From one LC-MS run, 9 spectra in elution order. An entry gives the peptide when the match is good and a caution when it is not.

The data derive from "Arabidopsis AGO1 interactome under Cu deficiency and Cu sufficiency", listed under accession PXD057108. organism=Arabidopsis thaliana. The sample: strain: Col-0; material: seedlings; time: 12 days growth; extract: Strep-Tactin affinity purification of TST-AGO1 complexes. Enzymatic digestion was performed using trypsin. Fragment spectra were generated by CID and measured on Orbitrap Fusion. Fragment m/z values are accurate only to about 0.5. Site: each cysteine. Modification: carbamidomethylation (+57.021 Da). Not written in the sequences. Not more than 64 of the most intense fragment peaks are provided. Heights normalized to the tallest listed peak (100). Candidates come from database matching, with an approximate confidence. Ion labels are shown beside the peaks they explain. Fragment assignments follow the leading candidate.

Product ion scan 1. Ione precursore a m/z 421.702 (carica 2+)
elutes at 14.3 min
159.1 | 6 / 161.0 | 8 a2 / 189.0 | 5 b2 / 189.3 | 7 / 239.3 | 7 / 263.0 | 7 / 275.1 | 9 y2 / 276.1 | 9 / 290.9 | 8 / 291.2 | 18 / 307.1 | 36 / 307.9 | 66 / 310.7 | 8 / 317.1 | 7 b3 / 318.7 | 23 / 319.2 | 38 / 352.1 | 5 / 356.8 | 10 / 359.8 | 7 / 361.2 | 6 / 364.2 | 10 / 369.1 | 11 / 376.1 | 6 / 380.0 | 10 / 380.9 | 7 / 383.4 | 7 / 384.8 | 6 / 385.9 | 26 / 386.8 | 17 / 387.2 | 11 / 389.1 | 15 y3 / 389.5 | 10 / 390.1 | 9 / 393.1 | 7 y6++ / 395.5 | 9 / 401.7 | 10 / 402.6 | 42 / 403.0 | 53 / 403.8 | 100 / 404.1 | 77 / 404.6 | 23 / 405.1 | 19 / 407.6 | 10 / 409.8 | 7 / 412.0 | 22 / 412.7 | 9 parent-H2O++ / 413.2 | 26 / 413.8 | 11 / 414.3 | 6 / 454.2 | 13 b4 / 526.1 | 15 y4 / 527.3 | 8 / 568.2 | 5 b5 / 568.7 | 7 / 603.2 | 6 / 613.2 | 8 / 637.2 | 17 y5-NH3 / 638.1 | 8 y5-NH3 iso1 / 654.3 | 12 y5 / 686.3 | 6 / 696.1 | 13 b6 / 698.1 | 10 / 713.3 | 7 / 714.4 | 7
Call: GMQHNQK, probable, 90%
PTMs: none
Chemical formula: C33H55N13O11S
Explained intensity: 14%
Bonds covered: 6 of 6
Protein: Chaperone protein dnaJ 2 (ATJ2, P42825)

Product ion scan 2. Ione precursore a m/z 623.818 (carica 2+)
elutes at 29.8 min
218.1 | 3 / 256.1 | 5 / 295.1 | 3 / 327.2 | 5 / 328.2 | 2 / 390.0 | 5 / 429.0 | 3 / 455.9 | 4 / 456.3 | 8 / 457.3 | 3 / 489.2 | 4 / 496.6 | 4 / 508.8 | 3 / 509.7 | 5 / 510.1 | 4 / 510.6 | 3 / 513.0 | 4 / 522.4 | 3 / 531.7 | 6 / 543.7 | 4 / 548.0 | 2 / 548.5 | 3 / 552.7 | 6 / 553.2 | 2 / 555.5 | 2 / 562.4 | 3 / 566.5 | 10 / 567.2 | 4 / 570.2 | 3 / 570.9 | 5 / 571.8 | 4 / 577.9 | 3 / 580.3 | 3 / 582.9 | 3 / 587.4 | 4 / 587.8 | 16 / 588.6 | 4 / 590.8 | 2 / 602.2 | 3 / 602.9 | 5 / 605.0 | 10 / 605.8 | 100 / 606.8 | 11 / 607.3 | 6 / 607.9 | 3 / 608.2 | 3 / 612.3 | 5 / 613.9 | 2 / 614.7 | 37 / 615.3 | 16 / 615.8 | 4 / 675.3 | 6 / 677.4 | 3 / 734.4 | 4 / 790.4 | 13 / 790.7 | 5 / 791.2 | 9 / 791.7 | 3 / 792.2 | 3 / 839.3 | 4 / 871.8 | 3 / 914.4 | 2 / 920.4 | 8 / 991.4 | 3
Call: no peptide assigned

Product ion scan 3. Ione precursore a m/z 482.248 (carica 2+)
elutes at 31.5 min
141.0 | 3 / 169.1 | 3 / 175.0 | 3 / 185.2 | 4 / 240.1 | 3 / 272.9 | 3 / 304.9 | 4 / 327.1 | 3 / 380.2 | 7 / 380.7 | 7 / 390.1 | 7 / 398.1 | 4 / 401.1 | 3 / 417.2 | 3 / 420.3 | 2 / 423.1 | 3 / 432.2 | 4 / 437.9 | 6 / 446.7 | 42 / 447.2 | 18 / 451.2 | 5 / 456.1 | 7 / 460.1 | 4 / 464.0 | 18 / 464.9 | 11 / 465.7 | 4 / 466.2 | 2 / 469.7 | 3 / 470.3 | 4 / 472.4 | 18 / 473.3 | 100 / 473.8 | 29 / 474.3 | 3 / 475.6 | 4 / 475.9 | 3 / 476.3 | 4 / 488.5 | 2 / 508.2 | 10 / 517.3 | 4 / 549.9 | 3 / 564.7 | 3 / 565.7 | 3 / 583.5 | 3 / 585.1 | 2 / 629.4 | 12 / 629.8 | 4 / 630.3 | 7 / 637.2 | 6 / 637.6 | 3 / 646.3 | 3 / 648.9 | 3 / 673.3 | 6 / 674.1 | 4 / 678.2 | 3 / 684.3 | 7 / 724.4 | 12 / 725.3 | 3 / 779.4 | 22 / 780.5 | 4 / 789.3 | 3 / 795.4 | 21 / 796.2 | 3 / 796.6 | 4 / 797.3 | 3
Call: not identified

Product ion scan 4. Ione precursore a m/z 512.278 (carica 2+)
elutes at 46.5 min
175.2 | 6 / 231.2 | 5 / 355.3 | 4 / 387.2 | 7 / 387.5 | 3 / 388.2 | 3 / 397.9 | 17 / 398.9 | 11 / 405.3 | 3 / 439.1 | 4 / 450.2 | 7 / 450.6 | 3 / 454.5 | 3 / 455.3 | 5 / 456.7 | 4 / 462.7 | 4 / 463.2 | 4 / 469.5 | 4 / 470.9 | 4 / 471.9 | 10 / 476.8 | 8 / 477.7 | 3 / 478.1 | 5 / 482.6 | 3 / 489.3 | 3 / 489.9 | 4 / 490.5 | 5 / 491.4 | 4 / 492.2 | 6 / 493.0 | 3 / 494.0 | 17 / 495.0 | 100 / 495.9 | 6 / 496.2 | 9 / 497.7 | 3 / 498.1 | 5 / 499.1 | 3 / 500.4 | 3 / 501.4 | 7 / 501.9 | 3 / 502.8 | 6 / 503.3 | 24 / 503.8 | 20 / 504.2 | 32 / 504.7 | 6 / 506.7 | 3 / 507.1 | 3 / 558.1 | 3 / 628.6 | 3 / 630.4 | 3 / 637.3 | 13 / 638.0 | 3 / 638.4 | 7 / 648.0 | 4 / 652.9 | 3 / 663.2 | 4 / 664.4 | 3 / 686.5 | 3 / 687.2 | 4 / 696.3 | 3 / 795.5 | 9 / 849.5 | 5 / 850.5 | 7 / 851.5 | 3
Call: unidentified

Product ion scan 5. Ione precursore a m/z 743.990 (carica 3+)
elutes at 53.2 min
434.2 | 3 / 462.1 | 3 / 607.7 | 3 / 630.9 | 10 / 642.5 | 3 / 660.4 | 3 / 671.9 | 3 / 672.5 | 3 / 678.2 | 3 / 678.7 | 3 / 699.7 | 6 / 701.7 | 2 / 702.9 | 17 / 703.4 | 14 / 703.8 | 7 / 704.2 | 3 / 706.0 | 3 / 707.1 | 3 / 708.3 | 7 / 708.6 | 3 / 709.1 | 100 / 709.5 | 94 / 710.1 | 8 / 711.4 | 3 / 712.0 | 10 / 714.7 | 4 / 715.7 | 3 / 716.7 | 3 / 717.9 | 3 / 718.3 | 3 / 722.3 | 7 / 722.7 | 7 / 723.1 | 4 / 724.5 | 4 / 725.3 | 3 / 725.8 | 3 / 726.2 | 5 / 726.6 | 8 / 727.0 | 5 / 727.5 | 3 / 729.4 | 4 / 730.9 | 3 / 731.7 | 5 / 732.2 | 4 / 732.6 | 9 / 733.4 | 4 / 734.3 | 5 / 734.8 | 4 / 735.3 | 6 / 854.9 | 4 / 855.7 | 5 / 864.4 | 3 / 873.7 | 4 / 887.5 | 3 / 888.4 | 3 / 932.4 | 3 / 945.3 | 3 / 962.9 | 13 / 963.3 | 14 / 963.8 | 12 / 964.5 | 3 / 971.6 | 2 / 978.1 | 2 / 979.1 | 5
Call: no peptide assigned

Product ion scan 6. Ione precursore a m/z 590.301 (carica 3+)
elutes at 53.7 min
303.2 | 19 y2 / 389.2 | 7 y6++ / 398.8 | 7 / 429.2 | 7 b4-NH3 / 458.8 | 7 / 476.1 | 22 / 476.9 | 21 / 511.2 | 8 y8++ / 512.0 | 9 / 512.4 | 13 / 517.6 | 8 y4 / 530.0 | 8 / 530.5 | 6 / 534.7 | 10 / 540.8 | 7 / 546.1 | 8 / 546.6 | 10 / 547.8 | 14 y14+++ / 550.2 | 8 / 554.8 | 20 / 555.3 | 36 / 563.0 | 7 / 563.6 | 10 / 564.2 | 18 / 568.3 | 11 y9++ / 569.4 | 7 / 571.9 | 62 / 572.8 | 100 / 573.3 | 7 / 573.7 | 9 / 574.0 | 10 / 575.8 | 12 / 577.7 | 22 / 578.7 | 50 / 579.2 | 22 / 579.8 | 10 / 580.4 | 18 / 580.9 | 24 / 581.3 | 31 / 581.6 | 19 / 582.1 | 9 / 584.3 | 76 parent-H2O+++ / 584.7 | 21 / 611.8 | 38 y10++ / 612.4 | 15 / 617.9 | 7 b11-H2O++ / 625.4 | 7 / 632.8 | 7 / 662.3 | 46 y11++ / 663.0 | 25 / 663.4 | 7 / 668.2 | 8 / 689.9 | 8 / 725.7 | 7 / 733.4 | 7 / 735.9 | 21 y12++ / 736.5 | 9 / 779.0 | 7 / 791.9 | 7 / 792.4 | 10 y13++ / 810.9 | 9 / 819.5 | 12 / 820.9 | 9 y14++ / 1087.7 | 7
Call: QGLFTSDQDLFVDKR, secure, 99%
PTMs: none
Chemical formula: C78H121N21O26
Explained intensity: 26%
Bonds covered: 10 of 14

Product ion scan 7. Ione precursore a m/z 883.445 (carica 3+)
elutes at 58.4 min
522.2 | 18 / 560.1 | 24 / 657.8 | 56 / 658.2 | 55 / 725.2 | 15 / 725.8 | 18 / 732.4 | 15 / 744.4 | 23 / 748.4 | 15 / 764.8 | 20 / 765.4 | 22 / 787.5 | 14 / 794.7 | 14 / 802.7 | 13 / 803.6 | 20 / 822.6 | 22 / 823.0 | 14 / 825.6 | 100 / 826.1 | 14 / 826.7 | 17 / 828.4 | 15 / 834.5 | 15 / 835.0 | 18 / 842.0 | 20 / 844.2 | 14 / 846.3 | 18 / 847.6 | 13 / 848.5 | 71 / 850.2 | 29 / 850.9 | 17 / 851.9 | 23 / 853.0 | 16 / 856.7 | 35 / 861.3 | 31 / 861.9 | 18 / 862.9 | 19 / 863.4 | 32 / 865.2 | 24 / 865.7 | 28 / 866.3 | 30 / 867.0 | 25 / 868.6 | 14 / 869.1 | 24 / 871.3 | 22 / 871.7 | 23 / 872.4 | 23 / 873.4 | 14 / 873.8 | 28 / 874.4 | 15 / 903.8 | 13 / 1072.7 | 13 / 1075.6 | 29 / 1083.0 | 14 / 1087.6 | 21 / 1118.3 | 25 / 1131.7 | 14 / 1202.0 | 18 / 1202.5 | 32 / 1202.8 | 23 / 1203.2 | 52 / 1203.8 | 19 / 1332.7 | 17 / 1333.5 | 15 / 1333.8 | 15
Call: unassigned

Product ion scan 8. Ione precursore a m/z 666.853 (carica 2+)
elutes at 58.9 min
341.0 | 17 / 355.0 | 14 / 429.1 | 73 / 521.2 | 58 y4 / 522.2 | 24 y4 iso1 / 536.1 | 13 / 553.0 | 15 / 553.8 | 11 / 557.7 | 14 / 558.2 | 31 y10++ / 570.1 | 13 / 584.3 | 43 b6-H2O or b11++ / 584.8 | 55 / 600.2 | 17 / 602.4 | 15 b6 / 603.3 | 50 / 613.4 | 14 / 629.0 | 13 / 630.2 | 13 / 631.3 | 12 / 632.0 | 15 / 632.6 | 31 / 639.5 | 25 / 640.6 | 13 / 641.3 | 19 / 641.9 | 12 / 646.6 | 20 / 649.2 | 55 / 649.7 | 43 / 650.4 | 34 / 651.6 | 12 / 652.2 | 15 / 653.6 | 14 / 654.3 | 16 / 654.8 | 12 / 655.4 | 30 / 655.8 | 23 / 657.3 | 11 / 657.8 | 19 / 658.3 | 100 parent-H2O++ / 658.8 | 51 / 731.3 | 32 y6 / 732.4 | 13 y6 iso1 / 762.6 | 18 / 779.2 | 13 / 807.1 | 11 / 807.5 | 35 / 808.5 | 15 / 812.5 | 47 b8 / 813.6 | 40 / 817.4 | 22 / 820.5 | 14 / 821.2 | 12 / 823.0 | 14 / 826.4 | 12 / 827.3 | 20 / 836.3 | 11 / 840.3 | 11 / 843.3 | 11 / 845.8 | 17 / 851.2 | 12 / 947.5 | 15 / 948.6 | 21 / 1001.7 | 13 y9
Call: AFLGGRPLPEEF, favoured, 75%

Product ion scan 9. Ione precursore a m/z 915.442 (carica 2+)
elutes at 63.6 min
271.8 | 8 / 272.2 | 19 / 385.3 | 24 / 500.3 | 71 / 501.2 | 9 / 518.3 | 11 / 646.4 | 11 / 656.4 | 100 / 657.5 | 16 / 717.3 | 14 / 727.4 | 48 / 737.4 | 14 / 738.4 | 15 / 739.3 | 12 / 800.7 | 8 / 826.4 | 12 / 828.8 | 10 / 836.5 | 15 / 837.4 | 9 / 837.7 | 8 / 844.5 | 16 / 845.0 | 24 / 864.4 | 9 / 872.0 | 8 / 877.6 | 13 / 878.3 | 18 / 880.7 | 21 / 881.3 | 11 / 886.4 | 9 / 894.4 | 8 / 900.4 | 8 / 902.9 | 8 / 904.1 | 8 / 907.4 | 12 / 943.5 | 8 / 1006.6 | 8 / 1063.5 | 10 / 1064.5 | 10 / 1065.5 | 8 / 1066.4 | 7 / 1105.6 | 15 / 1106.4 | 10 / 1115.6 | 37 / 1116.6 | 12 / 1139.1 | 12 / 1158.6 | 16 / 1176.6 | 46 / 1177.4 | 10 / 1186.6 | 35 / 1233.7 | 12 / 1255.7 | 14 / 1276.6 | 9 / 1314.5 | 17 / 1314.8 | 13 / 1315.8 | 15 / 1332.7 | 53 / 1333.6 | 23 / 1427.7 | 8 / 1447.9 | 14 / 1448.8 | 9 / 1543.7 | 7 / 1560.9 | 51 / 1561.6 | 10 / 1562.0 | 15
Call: not identified